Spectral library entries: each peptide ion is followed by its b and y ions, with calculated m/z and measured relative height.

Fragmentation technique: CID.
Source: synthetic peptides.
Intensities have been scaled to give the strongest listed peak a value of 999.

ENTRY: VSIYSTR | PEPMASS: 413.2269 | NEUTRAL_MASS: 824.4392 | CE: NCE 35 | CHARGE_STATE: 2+
# Peak m/z | rel. int. | ion
187.108 | 320 | b2
276.167 | 40 | y2
300.192 | 70 | b3
320.177 | 340 | y5++
363.199 | 320 | y3
463.255 | 90 | b4
526.262 | 959 | y4
639.346 | 999 | y5
726.378 | 270 | y6

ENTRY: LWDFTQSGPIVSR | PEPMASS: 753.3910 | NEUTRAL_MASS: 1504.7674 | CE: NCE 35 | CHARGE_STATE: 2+
# Peak m/z | rel. int. | ion
262.151 | 360 | y2
300.171 | 180 | b2
361.219 | 280 | y3
415.198 | 290 | b3
472.762 | 20 | y9++
474.303 | 40 | y4
546.296 | 20 | y10++
562.266 | 130 | b4
571.356 | 430 | y5
603.809 | 40 | y11++
628.378 | 999 | y6
663.314 | 190 | b5
696.849 | 70 | y12++
715.410 | 909 | y7
791.372 | 330 | b6
843.468 | 460 | y8
878.404 | 320 | b7
935.426 | 180 | b8
944.516 | 450 | y9
1032.479 | 10 | b9
1091.584 | 250 | y10
1145.563 | 260 | b10
1206.611 | 559 | y11
1244.631 | 500 | b11
1331.663 | 60 | b12

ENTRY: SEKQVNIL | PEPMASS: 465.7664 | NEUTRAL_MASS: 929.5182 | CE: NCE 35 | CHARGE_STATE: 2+
# Peak m/z | rel. int. | ion
217.082 | 90 | b2
237.121 | 20 | b4++
245.186 | 120 | y2
343.677 | 110 | b6++
345.177 | 30 | b3
359.229 | 100 | y3
400.219 | 999 | b7++
422.250 | 20 | y7++
458.297 | 20 | y4
473.235 | 20 | b4
572.304 | 190 | b5
586.356 | 30 | y5
686.347 | 320 | b6
714.451 | 150 | y6
799.431 | 310 | b7

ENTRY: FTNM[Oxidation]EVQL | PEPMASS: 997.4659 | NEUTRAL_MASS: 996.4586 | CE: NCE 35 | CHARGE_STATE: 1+
# Peak m/z | rel. int. | ion
359.229 | 10 | y3
363.166 | 20 | b3
510.202 | 70 | b4
635.307 | 20 | y5
639.244 | 270 | b5
738.313 | 999 | b6
749.350 | 110 | y6
850.398 | 30 | y7
866.371 | 829 | b7

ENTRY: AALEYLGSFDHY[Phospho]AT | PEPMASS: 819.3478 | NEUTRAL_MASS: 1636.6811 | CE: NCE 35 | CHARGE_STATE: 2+
# Peak m/z | rel. int. | ion
385.208 | 40 | b4
548.271 | 90 | b5
571.191 | 20 | y4
661.356 | 230 | b6
686.218 | 60 | y5
691.769 | 20 | y11++
718.377 | 90 | b7
724.300 | 909 | b12++
748.311 | 80 | y12++
759.819 | 999 | b13++
805.409 | 40 | b8
833.287 | 40 | y6
920.319 | 100 | y7
952.477 | 40 | b9
977.340 | 330 | y8
1067.504 | 30 | b10
1090.424 | 100 | y9
1204.563 | 20 | b11
1253.487 | 90 | y10
1382.530 | 30 | y11
1447.593 | 60 | b12
1518.630 | 40 | b13

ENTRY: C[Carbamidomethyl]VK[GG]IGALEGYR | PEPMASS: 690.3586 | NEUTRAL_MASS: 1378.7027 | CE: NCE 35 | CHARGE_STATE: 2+
# Peak m/z | rel. int. | ion
260.106 | 60 | b2
338.182 | 40 | y2
354.687 | 20 | y6++
372.197 | 30 | b6++
395.204 | 220 | y3
439.740 | 20 | y8++
502.244 | 350 | b3
524.246 | 220 | y4
560.809 | 360 | y9++
603.303 | 30 | b10++
610.343 | 100 | y10++
615.328 | 460 | b4
637.330 | 230 | y5
672.350 | 529 | b5
708.367 | 140 | y6
743.387 | 100 | b6
765.389 | 999 | y7
856.471 | 70 | b7
878.473 | 649 | y8
985.514 | 100 | b8
1042.535 | 20 | b9
1120.611 | 210 | y9
1205.598 | 40 | b10